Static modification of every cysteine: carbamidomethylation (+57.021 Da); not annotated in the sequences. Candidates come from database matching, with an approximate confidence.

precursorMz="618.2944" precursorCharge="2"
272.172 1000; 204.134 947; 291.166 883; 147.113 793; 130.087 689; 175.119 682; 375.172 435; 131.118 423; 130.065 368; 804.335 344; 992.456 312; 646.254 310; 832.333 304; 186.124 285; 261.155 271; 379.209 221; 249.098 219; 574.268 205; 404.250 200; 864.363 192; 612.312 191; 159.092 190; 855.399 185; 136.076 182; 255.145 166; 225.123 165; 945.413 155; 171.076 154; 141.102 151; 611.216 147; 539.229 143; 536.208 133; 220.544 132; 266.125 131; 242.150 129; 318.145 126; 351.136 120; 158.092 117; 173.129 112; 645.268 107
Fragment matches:
y1	147.113
y2	204.134
y3	291.166
y4	404.250
b2	242.150
b3	379.209
b5	646.254
b6	832.333
b7	945.413
y1-NH3	130.087
y2-H2O	186.124
b2-NH3	225.123
a6	804.335
int(QH)	266.125
immonium W	159.092
Best hit: IQHQDWLSGK and an aluminium ion in place of three protons (+23.958 Da), position not fixed by the fragments (prob. 90%)
Observed mass: 1234.574 Da

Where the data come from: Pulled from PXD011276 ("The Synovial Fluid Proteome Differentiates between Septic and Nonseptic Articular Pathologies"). This one is from Equus caballus. The protein sample was treated with trypsin for digestion. MS/MS acquired on Q Exactive.